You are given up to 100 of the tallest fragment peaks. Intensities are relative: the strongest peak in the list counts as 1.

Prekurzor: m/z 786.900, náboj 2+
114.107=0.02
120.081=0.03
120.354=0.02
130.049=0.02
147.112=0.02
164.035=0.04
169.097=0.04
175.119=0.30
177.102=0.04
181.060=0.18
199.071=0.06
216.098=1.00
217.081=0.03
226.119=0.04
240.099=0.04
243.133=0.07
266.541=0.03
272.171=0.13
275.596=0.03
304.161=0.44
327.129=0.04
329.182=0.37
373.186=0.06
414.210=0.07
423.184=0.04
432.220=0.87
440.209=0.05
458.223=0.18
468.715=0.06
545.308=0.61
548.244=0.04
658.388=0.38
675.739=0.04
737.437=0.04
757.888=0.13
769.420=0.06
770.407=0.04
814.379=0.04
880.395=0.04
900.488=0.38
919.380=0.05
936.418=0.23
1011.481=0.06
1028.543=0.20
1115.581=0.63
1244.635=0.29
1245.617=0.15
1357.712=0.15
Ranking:
1. SQLESQNQLLQER - confident
Mods: none
Molecular formula: C64H109N21O25
Explained intensity: 79%
Bond coverage: 10 of 12
Protein: Cingulin (CGN, Q9P2M7)
Observed mass: 1571.785 Da
Order not fixed by the main ion series: S1-Q2, N7-Q8
Annotated peaks: {"175.119": "y1", "304.161": "y2", "432.220": "y3", "545.308": "y4", "658.388": "y5", "900.488": "y7", "1028.543": "y8", "1115.581": "y9", "1244.635": "y10", "1357.712": "y11", "216.098": "b2", "329.182": "b3", "458.223": "b4", "414.210": "y3-H2O", "769.420": "y6-NH3", "199.071": "b2-NH3", "440.209": "b4-H2O", "1011.481": "b9-NH3", "217.081": "internal-ES", "243.133": "internal-LE"}

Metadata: Source organism: Homo sapiens. The fragments were produced by HCD.